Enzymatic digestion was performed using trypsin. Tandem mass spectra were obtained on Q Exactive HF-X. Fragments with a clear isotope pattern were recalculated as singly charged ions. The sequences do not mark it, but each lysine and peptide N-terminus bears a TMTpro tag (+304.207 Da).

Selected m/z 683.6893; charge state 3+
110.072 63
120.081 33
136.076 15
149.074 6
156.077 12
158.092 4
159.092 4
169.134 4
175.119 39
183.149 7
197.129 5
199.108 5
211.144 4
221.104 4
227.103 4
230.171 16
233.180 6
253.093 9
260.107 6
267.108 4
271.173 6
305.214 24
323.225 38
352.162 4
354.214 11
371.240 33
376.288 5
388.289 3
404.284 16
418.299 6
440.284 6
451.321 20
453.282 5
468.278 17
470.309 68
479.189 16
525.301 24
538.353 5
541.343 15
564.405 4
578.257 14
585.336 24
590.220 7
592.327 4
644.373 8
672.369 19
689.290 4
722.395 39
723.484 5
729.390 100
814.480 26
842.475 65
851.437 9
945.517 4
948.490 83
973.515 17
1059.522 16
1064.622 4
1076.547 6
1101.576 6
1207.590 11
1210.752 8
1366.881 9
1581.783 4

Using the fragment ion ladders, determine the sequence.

The 3+ precursor ion, m/z 683.6893, has neutral mass 2048.046 Da.

y series, read from the C-terminus, beginning at water plus a proton (19.018):
y1 175.119: +156.101 = R
y3 371.240: +196.121 = a gap (could be P + V, in either order)
y4 470.309: +99.069 = V
y5 585.336: +115.027 = D
y6 722.395: +137.059 = H
y7 851.437: +129.042 = E
y8 948.490: +97.053 = P
y9 1076.547: +128.057 = Q
y10 1207.590: +131.043 = M
y 1581.783: +374.193 = an unassigned stretch
From the end of the y ladder to the whole peptide (MH+): 467.27 = Y with the terminal +304.21

Take a proton (1.007) as the start and read the b series from the N-terminus:
b1 468.278: +467.271 = Y with the terminal +304.21
b2 525.301: +57.023 = G
b3 672.369: +147.068 = F
b4 729.390: +57.021 = G
b5 842.475: +113.085 = L/I
b6 973.515: +131.040 = M
b7 1101.576: +128.061 = Q

Combined: YGFGLMQPEHDV[gap 196.121]R. These steps give only the mass of each gap. L stands for leucine or isoleucine, which have the same mass.

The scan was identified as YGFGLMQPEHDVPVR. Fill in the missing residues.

PV weighs 196.121, for the gap of 196.121.
The whole peptide comes to 2048.047 Da, against 2048.046 measured.

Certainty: 0.99
Peak assignments: 110.072 H immonium; 120.081 F immonium; 136.076 Y immonium; 158.092 y1-NH3; 169.134 internal VP-CO; 175.119 y1; 197.129 internal VP; 199.108 internal PE-CO; 227.103 internal PE; 253.093 internal HD; 260.107 internal MQ; 267.108 internal EH; 305.214 tag ion; 352.162 internal HDV; 354.214 y3-NH3; 371.240 y3; 440.284 a1; 453.282 y4-NH3; 468.278 b1; 470.309 y4; 479.189 internal PEHD; 525.301 b2; 578.257 internal PEHDV; 585.336 y5; 644.373 a3; 672.369 b3; 722.395 y6; 729.390 b4; 814.480 a5; 842.475 b5; 851.437 y7; 945.517 a6; 948.490 y8; 973.515 b6; 1059.522 y9-NH3; 1076.547 y9; 1101.576 b7; 1207.590 y10; 1581.783 y14